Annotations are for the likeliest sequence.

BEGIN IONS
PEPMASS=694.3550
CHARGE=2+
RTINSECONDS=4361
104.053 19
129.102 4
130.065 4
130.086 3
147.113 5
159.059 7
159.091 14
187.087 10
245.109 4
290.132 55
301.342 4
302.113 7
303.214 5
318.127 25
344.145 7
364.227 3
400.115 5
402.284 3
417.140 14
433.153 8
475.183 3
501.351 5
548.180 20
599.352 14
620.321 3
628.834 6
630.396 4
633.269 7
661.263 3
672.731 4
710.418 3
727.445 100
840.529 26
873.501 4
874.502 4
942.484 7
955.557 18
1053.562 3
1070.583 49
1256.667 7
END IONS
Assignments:
y_1 +K	147.113
y_2 +R	303.214
y_3 +V	402.284
y_4 +V	501.351
y_5 +E	630.396
y_6 +P	727.445
y_6 2+	364.227
y_7 +L	840.529
y_8 +D	955.557
y_9 +D	1070.583
y_10 +W	1256.667
y_10 2+	628.834
b_2 +MW	318.127
b_3 +D	433.153
b_4 +D	548.180
b_5 +L	661.263
y_1-H2O	129.102
y_1-NH3	130.086
y_6-NH3	710.418
y_9-NH3	1053.562
y_10-NH3 2+	620.321
a_2	290.132
a_5	633.269
int WD	302.113
int DDL	344.145
int WDD	417.140
M immonium	104.053
W immonium	159.091
Sequences that fit: {"MWDDLPEVVRK": "99%"}
Calculated monoisotopic mass: 1386.6966 Da
Mass error: -0.8 ppm
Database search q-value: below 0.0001
Protein match: D-beta-hydroxybutyrate dehydrogenase, mitochondrial (Bdh1, Q80XN0)
Position in protein: 260-270
Taxon: Mus musculus
Precursor neutral mass: 1386.695 Da

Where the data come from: Origin (species): Mus musculus. Sample conditions: strain: C57BL/10J; extract: SDS lysate, MED FASP LysC and trypsin digest. Digestion enzyme: trypsin. Spectra were recorded on Q Exactive HF using HCD fragmentation.